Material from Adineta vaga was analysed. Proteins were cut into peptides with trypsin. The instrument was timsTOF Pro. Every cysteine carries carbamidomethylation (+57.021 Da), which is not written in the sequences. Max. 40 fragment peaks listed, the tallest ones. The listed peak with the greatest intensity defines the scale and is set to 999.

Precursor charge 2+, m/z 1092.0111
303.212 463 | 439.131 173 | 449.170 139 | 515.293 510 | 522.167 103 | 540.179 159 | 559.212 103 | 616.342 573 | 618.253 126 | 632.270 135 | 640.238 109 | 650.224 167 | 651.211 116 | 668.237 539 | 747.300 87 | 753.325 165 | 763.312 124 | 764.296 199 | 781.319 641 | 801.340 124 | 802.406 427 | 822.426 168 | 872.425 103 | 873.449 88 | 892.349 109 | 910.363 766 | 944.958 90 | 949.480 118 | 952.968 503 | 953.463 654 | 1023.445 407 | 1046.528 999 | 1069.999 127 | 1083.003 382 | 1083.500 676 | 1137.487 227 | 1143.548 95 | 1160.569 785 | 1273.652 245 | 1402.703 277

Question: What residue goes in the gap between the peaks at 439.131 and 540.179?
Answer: The gap comes to 101.048. The residue that fits is threonine (T), residue mass 101.048.

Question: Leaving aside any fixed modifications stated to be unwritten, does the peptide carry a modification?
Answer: No, none to report.

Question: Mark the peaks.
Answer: y2 at 303.212; y4 at 515.293; y5 at 616.342; y7 at 802.406; y8 at 949.480; y9 at 1046.528; y10 at 1160.569; y11 at 1273.652; y12 at 1402.703; y14²⁺ at 822.426; y16²⁺ at 952.968; b3 at 439.131; b4 at 540.179; b5 at 668.237; b6 at 781.319; b7 at 910.363; b8 at 1023.445; b9 at 1137.487; y10-NH3 at 1143.548; b4-H2O at 522.167; b5-H2O at 650.224; b5-NH3 at 651.211; b6-H2O at 763.312; b6-NH3 at 764.296; b7-H2O at 892.349; a5 at 640.238; a6 at 753.325; parent-H2O²⁺ at 1083.003; parent-NH3²⁺ at 1083.500; y16²⁺ isotope at 953.463

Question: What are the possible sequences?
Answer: YDCTQIEINPFGETPDKR, 99%

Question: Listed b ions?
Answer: b3, b4, b5, b6, b7, b8 and b9.

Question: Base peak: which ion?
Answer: Assignment for m/z 1046.528: y9, i.e. the last 9 residues (PFGETPDKR), charge 1+.

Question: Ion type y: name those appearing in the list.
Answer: y2, y4, y5, y7, y8, y9, y10, y11, y12, y14 and y16.

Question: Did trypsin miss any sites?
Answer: 1 altogether: after K17.